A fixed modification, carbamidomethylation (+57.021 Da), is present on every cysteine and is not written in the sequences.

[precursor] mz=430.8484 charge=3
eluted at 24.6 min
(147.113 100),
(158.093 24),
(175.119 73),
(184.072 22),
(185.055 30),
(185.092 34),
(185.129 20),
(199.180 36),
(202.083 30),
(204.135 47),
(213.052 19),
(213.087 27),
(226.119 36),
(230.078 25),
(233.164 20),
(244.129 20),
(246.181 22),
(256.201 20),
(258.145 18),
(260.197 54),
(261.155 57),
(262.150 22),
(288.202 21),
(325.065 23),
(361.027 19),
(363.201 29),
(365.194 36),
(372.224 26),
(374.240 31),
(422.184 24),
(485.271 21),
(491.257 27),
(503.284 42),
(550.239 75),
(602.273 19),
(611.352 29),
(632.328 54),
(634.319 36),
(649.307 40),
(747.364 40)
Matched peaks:
y1 175.119
y2 262.150
y3 363.201
y4 491.257
b4 365.194
y1-17 158.093
Top candidate: HGGICDCQTSR
Confidence: 99%
Modifications: only the fixed ones | Theoretical neutral mass: 1289.5241 Da | Error: -0.6 ppm | Intensity explained: 16% | Bonds covered: 5 of 10 | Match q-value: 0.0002 | Organism: Rattus norvegicus | Order not fixed by the main ion series: H1-I4, C5-C7

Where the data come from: The biological material was derived from Rattus norvegicus. Sample conditions: strain: Sprague-Dawley; material: liver; treatment: none (standard diet alone); dose: 0 mg/kg body weight; medium: standard diet; time: 12 weeks. Enzyme: trypsin. Instrument and fragmentation method: Q Exactive, HCD.